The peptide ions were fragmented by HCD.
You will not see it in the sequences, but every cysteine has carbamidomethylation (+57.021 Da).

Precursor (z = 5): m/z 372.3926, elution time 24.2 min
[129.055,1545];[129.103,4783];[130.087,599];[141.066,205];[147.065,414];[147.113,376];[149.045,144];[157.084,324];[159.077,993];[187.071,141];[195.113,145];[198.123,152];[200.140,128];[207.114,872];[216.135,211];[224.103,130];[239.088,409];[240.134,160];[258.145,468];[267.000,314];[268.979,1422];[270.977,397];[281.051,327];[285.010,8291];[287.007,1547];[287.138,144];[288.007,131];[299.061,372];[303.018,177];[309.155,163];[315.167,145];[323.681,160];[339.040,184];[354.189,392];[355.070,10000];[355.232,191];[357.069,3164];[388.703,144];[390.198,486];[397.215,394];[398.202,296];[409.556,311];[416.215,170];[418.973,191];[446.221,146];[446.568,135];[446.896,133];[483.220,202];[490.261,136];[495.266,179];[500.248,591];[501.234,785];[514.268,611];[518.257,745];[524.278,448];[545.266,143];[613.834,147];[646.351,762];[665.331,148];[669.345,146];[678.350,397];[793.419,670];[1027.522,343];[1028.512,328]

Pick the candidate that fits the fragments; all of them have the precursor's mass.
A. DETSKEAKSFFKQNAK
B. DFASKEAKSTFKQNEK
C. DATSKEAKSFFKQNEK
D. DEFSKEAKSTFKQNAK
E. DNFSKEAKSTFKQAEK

Candidate C, DATSKEAKSFFKQNEK.

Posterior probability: 99%
Peak labels:
  129.103 y1-H2O
  130.087 y1-NH3
  147.113 y1
  159.077 a2
  187.071 b2
  258.145 y2-H2O
  315.167 y5-NH3^2
  323.681 y5^2
  388.703 y6-NH3^2
  390.198 y3
  397.215 y6^2
  409.556 y10^3
  416.215 b8^2
  495.266 y12^3
  500.248 y4-H2O
  501.234 y4-NH3
  514.268 y8^2
  518.257 y4
  524.278 y13^3
  613.834 y10^2
  646.351 y5
  669.345 y11-H2O^2
  678.350 y11^2
  793.419 y6
  1027.522 y8